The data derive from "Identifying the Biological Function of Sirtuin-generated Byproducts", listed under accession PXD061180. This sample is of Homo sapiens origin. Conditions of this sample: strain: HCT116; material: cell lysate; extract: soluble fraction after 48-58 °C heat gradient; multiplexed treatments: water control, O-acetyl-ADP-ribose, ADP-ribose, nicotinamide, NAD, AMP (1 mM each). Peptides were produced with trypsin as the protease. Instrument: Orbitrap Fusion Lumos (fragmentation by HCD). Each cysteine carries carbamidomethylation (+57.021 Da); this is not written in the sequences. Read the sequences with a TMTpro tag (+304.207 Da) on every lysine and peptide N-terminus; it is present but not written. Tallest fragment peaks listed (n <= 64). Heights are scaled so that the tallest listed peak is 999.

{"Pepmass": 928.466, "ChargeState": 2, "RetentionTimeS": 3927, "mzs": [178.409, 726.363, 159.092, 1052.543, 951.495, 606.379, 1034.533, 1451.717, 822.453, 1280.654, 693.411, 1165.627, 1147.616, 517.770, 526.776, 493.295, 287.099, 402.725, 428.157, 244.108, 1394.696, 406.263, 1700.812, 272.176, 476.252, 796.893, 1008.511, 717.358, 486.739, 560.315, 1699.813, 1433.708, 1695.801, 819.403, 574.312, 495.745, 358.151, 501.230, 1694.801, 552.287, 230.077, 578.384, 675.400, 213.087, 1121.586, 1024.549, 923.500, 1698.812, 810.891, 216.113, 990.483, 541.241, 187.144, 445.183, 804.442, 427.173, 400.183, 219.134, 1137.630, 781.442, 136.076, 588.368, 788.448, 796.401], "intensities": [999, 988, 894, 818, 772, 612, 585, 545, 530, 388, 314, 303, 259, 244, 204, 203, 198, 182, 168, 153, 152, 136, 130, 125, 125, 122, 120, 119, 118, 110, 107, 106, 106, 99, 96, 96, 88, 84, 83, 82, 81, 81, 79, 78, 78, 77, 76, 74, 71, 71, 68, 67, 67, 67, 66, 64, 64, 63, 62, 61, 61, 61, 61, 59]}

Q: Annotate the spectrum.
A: 159.092 (imm(W)); 1052.543 (b7); 951.495 (b6); 606.379 (b3); 1034.533 (b7-H2O); 1451.717 (b11); 822.453 (b5); 1280.654 (b9); 693.411 (b4); 1165.627 (b8); 1147.616 (b8-H2O); 493.295 (b2); 287.099 (int(DNG)); 244.108 (int(GW)); 1394.696 (b10); 406.263 (b1); 1433.708 (b11-H2O); 358.151 (int(NGW)); 230.077 (int(DN)); 578.384 (a3); 675.400 (b4-H2O); 1024.549 (a7); 923.500 (a6); 216.113 (int(GW-CO)); 804.442 (b5-H2O); 400.183 (int(IDNG)); 219.134 (y2); 1137.630 (a8); 588.368 (b3-H2O)

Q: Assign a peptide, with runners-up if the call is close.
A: TSISEETIDNGWLS
Certainty: firm, 99%

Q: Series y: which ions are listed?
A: y2.

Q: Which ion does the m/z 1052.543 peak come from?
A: Peak at m/z 1052.543, assigned b7: the first 7 residues (TSISEET), charge 1+.